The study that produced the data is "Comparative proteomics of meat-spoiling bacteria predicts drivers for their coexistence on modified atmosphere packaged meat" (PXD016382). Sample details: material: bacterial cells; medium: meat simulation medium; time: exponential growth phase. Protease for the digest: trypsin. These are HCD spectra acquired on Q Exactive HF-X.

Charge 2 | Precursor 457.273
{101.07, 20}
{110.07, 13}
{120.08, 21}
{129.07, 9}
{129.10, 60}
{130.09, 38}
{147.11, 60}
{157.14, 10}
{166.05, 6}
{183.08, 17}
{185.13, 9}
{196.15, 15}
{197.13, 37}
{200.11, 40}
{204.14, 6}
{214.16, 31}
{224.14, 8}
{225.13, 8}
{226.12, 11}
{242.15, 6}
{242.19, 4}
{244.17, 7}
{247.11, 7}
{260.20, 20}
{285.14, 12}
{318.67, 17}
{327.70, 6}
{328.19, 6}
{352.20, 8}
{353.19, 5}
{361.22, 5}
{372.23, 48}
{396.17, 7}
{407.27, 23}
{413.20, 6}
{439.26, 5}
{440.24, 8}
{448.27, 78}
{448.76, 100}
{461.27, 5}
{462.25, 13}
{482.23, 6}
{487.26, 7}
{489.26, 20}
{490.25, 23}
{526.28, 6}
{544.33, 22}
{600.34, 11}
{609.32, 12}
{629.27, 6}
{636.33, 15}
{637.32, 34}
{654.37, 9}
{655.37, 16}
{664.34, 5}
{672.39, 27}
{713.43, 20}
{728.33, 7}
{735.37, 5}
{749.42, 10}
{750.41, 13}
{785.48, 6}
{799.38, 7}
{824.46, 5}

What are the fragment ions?
a1+ (101.07); Imm-H (110.07); Imm-F (120.08); y1-H2O+ (129.10); y1-NH3+ (130.09); y1+ (147.11); a2+ (214.16); b2-H2O+ (224.14); b2-NH3+ (225.13); b2+ (242.15); y2-H2O+ (242.19); y2+ (260.20); int(HF) (285.14); b5-H2O++ (318.67); y5-NH3++ (328.19); b3-H2O+ (352.20); b3-NH3+ (353.19); y3+ (407.27); int(QHF) (413.20); precursor-H2O++ (448.27); precursor-NH3++ (448.76); b4-H2O+ (489.26); b4-NH3+ (490.25); int(IQHF) (526.28); y4+ (544.33); b5-H2O+ (636.33); b5-NH3+ (637.32); y5-NH3+ (655.37); y5+ (672.39); b6-H2O+ (749.42); b6-NH3+ (750.41); y6+ (785.48)

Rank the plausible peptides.
QIQHFLK (secure)
Apparently also in the isolation window: IAVM(+15.99)YDGK (2+, m/z 456.74): b2+ (185.13); y2+ (204.14); y4+ (482.23); y5+ (629.27); y6+ (728.33); y7+ (799.38)